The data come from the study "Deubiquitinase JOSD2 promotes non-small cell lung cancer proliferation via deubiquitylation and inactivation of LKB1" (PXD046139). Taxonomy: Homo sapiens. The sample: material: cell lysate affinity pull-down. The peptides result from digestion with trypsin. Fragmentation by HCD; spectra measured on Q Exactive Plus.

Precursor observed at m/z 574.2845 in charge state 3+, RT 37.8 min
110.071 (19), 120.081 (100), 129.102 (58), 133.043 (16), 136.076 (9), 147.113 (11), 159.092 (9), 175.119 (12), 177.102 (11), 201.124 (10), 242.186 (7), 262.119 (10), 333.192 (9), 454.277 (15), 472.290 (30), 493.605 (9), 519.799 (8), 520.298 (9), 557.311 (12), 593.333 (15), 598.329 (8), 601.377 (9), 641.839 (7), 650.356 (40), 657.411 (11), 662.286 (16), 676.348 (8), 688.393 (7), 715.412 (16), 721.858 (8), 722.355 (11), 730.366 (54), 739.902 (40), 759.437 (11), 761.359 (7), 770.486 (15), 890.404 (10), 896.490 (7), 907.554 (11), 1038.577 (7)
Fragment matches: 110.071 = imm(H); 120.081 = imm(F); 133.043 = imm(C(cam)); 175.119 = y1; 201.124 = int. IS; 262.119 = b3; 454.277 = y7^2; 472.290 = y4; 519.799 = y8^2; 520.298 = y8^2 iso1; 593.333 = y9^2; 641.839 = y10-17^2; 650.356 = y10^2; 657.411 = y5; 721.858 = y11-17^2; 722.355 = y11-17^2 iso1; 730.366 = b12^2; 770.486 = y6; 907.554 = y7; 1038.577 = y8
Candidate: GGFC(+57.02)NFMHLK(+57.02)PISR (prob. 90%)
Mods: carbamidomethylation on C4 and carbamidomethylation on K10 | Elemental formula: C76H117N23O19S2 | Mass error: -1.2 ppm | Share of listed intensity explained: 60% | Backbone bonds with an ion: 10 of 13 | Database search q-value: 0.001 | From protein: Splicing factor U2AF 35 kDa subunit (U2AF1, Q01081) | Location: 166-179 | Residues whose order the peaks leave open: G1-F3, P11-I12